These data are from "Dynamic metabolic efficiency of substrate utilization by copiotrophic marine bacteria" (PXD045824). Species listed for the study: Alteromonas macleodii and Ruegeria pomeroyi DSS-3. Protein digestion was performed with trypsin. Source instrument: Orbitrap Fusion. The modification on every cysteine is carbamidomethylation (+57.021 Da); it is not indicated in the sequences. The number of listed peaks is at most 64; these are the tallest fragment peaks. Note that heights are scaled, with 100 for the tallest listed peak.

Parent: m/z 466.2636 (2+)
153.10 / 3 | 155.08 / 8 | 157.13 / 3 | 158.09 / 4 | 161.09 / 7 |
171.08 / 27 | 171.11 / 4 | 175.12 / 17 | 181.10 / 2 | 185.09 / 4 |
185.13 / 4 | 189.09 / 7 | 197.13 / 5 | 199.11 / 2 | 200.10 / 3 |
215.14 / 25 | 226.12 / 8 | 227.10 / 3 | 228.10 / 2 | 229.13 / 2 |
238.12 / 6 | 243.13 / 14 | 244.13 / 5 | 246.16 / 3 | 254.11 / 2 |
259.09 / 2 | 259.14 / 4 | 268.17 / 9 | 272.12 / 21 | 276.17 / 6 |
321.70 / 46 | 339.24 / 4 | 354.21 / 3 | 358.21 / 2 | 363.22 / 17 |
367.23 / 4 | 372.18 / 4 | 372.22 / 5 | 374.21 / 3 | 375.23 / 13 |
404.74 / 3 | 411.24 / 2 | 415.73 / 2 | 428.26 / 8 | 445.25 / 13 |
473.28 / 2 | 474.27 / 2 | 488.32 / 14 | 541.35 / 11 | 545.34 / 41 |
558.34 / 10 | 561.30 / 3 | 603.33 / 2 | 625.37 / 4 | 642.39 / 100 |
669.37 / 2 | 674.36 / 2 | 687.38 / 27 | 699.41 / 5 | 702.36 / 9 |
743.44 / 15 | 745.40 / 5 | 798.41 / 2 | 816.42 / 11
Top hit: STTPGLVTR
Probability: 0.99
Alternative assignments: -
Modified residues: none
Molecular formula: C39H70N12O14
Precursor mass error: -0.9 ppm
Share of listed intensity explained: 62%
Backbone bonds with an ion: 7 of 8
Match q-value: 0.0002
From protein: ATPase AAA-type core domain-containing protein (SPO3323, Q5LN89)
Residues: 59-67
Protein's organism: Ruegeria pomeroyi
Order not fixed by the main ion series: S1-T2
Fragment annotation: y1 (175.12), y2 (276.17), y3 (375.23), y4 (488.32), y5 (545.34), y6 (642.39), y6++ (321.70), y7 (743.44), y7++ (372.22), b2 (189.09), y1-NH3 (158.09), y2-NH3 (259.14), y3-NH3 (358.21), y6-NH3 (625.37), y7-H2O++ (363.22), b2-H2O (171.08), b3-H2O (272.12), a2 (161.09), internal PG (155.08), internal GL (171.11), internal TP-H2O (181.10), internal TP (199.11), internal PGL (268.17), internal PGLV (367.23)
Probably co-isolated: LEEIAQAR (2+, m/z 465.26): b2 (243.13), y2 (246.16), b3 (372.18), y3 (374.21), y4 (445.25), y5 (558.34), y6 (687.38), y7 (816.42)